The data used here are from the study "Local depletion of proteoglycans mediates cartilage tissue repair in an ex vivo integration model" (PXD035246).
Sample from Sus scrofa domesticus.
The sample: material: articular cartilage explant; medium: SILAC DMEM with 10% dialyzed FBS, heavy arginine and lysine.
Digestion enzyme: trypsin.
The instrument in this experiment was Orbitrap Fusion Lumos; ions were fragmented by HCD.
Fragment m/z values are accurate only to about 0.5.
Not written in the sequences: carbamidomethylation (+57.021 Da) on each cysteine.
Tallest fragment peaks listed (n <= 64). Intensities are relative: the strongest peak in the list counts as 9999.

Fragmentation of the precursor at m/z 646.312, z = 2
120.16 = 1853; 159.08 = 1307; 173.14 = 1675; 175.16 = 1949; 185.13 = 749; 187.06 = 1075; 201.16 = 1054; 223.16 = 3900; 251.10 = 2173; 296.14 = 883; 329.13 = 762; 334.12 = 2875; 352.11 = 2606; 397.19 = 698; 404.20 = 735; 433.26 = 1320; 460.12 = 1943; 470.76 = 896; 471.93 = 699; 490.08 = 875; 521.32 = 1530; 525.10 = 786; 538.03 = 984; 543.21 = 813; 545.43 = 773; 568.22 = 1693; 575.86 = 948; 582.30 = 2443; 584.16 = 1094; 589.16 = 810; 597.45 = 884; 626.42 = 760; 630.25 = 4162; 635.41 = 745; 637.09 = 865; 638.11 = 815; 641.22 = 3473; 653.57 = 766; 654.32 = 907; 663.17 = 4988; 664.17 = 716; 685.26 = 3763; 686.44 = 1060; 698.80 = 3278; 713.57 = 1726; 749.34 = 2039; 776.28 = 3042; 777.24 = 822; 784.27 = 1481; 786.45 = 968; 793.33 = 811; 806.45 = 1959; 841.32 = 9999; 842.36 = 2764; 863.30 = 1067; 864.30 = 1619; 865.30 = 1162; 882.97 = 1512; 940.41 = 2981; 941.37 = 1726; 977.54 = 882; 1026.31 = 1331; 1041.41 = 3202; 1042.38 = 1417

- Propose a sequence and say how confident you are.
  SYTVGVTMMHR(+10.01) - 99%

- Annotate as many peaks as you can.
  185.13	y1
223.16	a2
251.10	b2
334.12	b3-H2O
352.11	b3
433.26	b4-H2O
470.76	y8^2
490.08	b5-H2O
521.32	y9^2
584.16	y4
589.16	b6-H2O
685.26	y5
686.44	y5 M+1
784.27	y6
841.32	y7
842.36	y7 M+1
940.41	y8
941.37	y8 M+1
1041.41	y9
1042.38	y9 M+1

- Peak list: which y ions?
  y1, y4, y5, y6, y7, y8 and y9.